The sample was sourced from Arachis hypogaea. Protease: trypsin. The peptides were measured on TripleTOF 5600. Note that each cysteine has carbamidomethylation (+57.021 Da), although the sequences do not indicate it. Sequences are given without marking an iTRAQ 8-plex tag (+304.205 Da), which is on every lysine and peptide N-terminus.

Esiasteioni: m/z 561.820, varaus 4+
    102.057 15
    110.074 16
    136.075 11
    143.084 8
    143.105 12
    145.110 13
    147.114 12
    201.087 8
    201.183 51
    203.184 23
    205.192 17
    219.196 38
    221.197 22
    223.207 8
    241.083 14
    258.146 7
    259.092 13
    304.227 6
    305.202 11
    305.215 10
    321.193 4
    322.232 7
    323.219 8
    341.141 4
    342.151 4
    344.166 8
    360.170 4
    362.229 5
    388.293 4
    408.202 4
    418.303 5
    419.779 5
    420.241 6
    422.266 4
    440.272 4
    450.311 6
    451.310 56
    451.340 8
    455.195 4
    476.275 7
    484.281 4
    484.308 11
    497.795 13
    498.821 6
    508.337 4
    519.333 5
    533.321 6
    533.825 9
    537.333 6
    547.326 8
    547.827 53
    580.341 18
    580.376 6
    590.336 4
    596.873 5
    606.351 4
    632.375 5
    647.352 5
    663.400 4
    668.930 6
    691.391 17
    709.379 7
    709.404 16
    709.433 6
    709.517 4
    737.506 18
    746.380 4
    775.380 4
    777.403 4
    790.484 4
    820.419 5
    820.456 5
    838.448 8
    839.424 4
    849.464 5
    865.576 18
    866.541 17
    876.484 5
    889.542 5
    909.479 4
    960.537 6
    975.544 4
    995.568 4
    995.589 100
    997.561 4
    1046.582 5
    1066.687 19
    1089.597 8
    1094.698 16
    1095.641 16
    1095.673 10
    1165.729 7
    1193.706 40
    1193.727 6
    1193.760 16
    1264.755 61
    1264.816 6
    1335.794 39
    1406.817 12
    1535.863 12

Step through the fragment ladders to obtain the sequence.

Precursor m/z = 561.820, charge = 4+, neutral mass = 2243.251 Da.

y ions, from the C-terminus, starting at water plus a proton (19.018):
y1 451.310: +432.292 = K(+304.21)
y3 709.404: +258.094 = maybe E + E
y4 838.448: +129.044 = E
y5 909.479: +71.031 = A
Going from the last y ion to the whole peptide (MH+): 1334.78 = a gap (residues unknown)

b series read N-terminus first; origin at a proton (1.007):
b1 737.506: +736.499 = K(+304.21) with the terminal +304.21
b2 866.541: +129.035 = E
b3 995.589: +129.048 = E
b5 1193.727: +198.138 = maybe V + V
b6 1264.755: +71.028 = A
b7 1335.794: +71.039 = A
b8 1406.817: +71.023 = A
b9 1535.863: +129.046 = E
Mass difference, last b ion to MH+ minus H2O: 690.38 = a gap (residues unknown)

So far the sequence reads KEE[gap 198.138]AAAE[gap 258.094]K, with masses in place of the unread parts.

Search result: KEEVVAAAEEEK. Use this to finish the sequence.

198.138: VV, 198.137 by calculation
258.094: EE, 258.085 by calculation
Calculated mass 2243.278 Da; observed 2243.251 Da.

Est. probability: 99%
Labelled peaks: 451.310 (y1), 709.404 (y3), 838.448 (y4), 909.479 (y5), 737.506 (b1), 866.541 (b2), 995.589 (b3), 547.827 (b4^2), 1193.727 (b5), 1264.755 (b6), 1335.794 (b7), 1406.817 (b8), 1535.863 (b9), 691.391 (y3-18), 820.419 (y4-18), 709.517 (a1), 1165.729 (a5)